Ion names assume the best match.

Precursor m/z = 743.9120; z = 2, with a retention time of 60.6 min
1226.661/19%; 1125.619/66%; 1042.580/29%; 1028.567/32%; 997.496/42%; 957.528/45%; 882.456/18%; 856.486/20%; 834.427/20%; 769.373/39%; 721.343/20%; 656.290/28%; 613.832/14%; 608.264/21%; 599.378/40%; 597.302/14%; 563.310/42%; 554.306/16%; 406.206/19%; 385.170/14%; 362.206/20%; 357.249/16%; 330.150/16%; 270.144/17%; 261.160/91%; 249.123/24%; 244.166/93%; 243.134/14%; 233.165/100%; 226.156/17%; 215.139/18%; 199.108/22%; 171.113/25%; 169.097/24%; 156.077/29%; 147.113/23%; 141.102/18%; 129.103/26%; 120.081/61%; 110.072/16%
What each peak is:
147.113: y1
244.166: y2
357.249: y3
599.378: y5
856.486: y8
957.528: y9
1028.567: y10
1125.619: y11
563.310: y11(2+)
1226.661: y12
613.832: y12(2+)
261.160: b2
362.206: b3
129.103: y1-H2O
226.156: y2-H2O
554.306: y11-H2O(2+)
233.165: a2
141.102: internal PA-CO
169.097: internal PA
171.113: internal TP-CO
199.108: internal TP
215.139: internal EI-CO
243.134: internal EI
249.123: internal FT
270.144: internal TPA
385.170: internal PATD
120.081: imm(F)
Proposed peptides:
- IFTPATDAAEILPK: secure, 99%
Modifications: none | Matched intensity: 75% | Bonds covered: 9 of 13 | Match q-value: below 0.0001 | Order taken from the database: I1-F2, D7-A9, E10-I11

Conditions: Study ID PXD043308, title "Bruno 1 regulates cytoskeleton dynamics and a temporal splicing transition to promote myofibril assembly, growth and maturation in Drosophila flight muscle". The sample originates from Drosophila melanogaster. Conditions of this sample: material: flight muscle. enzyme=trypsin. Instrument: Q Exactive HF, HCD.